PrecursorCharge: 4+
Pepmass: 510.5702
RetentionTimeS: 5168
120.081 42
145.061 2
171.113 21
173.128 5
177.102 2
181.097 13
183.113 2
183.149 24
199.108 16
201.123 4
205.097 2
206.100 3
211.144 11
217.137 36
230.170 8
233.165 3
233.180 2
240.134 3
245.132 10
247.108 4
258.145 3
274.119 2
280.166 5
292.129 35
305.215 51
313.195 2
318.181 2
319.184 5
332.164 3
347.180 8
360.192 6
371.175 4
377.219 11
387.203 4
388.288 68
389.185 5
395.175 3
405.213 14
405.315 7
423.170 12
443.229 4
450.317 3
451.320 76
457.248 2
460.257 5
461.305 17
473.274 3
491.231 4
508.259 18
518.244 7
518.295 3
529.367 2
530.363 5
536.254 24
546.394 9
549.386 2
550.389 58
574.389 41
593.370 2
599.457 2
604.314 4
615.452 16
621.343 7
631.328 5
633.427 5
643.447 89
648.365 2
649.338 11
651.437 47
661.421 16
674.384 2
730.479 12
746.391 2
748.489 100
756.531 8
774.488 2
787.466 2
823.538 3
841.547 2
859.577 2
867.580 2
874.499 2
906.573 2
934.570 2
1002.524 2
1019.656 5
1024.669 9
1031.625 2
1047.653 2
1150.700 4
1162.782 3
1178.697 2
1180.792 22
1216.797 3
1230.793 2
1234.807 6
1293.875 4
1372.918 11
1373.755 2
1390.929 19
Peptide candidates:
1. MLSGFIPLK(+304.21)PTVK(+304.21) - confident
Formula: C84[13C]14H165N17[15N]4O22S
Precursor error: +0.3 ppm
Explained intensity: 72%
Bond coverage: 11 of 12
Residues the ladder does not order: M1-L2
Assigned peaks: 120.081 imm(F), 145.061 SG internal, 171.113 PT-CO internal, 173.128 LS-CO internal, 177.102 GF-CO internal, 181.097 PT-H2O internal, 183.113 LS-H2O internal, 183.149 IP-CO internal, 199.108 PT internal, 201.123 LS internal, 205.097 GF internal, 211.144 IP internal, 217.137 a(2), 240.134 LSG-H2O internal, 245.132 b(2), 258.145 LSG internal, 274.119 SGF-H2O internal, 292.129 SGF internal, 305.215 whole tag, 318.181 GFI internal, 332.164 b(3), 371.175 b(4)-H2O, 389.185 b(4), 405.213 LSGF internal, 451.320 y(1), 508.259 a(5), 518.244 b(5)-H2O, 530.363 K(+304.21)P internal, 536.254 b(5), 546.394 LK(+304.21) internal, 550.389 y(2), 621.343 a(6), 631.328 b(6)-H2O, 633.427 y(3)-H2O, 643.447 PLK(+304.21) internal, 649.338 b(6), 651.437 y(3), 730.479 y(4)-H2O, 746.391 b(7), 748.489 y(4), 756.531 IPLK(+304.21) internal, 841.547 PLK(+304.21)PT internal, 1162.782 y(5)-H2O, 1180.792 y(5), 1293.875 y(6), 1372.918 y(7)-H2O, 1390.929 y(7)

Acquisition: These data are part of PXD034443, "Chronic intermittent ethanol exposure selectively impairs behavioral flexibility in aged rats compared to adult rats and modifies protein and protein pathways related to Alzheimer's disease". The sample was sourced from Rattus norvegicus. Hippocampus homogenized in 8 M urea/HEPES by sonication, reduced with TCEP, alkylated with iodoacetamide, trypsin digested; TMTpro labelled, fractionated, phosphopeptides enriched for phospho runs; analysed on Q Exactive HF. The sample: material: hippocampus; time: young adult (8 weeks old at start); tmt mix: ethanol gavage and water gavage rats; fraction: 3. Proteins were subjected to digestion with trypsin. The mass spectrometer used for acquisition was Q Exactive HF.